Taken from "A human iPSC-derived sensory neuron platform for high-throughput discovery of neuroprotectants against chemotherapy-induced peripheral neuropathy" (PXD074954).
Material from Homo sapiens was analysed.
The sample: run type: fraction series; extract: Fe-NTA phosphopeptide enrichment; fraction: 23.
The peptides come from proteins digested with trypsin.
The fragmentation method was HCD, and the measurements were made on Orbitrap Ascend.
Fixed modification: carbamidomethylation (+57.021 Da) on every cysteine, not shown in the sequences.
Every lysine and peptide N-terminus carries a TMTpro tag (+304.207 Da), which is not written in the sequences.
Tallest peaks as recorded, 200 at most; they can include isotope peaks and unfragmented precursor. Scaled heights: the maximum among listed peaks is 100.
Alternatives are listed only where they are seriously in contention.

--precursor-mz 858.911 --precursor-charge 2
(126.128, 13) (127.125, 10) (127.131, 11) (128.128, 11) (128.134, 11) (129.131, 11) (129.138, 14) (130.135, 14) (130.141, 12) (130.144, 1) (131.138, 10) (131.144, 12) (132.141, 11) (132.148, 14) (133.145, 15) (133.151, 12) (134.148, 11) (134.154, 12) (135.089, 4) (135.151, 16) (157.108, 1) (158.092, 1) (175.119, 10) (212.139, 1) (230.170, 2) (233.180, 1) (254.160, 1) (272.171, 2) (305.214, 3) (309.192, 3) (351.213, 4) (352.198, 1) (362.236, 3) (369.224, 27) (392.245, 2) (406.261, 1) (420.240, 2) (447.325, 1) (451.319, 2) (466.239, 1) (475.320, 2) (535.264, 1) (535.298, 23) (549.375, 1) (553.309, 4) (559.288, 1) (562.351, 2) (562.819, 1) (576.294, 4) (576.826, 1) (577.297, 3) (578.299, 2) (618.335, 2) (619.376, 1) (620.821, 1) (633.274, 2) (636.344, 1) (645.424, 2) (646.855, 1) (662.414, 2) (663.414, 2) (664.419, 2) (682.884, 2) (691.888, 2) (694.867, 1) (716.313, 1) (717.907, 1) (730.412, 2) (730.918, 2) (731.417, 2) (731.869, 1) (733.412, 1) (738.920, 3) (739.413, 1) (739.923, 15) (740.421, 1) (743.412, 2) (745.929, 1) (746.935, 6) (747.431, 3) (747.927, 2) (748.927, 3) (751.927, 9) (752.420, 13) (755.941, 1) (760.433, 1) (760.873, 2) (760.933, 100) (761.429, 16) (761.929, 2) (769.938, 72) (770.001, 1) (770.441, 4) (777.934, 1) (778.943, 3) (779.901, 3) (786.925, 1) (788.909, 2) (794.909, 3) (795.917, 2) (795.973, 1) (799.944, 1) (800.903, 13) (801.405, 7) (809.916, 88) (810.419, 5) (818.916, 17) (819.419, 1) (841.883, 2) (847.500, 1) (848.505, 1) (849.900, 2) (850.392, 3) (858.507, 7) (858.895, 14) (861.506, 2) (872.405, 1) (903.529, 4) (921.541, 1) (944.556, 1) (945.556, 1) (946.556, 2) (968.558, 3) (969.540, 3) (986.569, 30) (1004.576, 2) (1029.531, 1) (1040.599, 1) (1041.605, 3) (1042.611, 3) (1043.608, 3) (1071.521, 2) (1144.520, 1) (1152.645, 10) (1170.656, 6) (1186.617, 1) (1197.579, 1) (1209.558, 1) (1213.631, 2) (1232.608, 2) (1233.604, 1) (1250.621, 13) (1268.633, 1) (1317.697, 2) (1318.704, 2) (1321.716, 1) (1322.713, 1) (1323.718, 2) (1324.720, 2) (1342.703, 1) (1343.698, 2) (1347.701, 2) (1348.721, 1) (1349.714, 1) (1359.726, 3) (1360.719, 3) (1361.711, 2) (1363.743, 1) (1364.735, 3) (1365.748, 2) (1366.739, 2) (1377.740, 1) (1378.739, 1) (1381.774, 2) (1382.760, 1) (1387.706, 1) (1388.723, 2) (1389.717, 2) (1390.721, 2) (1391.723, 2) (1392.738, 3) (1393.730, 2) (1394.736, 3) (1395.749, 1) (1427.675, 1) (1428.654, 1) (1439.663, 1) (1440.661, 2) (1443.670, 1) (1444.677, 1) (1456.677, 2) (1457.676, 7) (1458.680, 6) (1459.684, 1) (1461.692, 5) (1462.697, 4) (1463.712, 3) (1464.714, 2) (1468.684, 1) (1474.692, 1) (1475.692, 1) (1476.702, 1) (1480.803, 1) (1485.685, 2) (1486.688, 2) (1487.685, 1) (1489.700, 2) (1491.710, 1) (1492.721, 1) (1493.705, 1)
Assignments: 175.119 [y1], 272.171 [y2], 369.224 [y3], 633.274 [y5], 362.236 [b1], 475.320 [b2], 562.351 [b3], 619.376 [b4], 903.529 [b6], 157.108 [y1-H2O], 158.092 [y1-NH3], 254.160 [y2-H2O], 351.213 [y3-H2O], 352.198 [y3-NH3], 535.298 [y5-H3PO4], 716.313 [y6-H3PO4], 872.405 [y7-H3PO4], 1144.520 [y10-H3PO4], 986.569 [b7-H3PO4], 1250.621 [b9-H3PO4], 447.325 [a2], 809.916 [precursor-H3PO4++], 849.900 [precursor-H2O++], 850.392 [precursor-NH3++], 305.214 [intact tag], 126.128 [reporter], 127.125 [reporter], 127.131 [reporter], 128.128 [reporter], 128.134 [reporter], 129.131 [reporter], 129.138 [reporter], 130.135 [reporter], 130.141 [reporter], 130.144 [reporter], 131.138 [reporter], 131.144 [reporter], 132.141 [reporter], 132.148 [reporter], 133.145 [reporter], 133.151 [reporter], 134.148 [reporter], 134.154 [reporter], 135.151 [reporter], 810.419 [precursor-H3PO4++ M+1]
First choice: GLSGQRT[Phospho]PS[Phospho]PPR [99%]
Mods: phosphorylation on T7 and phosphorylation on S9
Molecular formula: C60[13C]7H116N20[15N]2O26P2
Share of listed intensity explained: 44%
Bond coverage: 9 of 11
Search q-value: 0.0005
From protein: Rootletin (CROCC, Q5TZA2)
Position in protein: 486-497
Species: Homo sapiens
Neutral mass: 1715.807 Da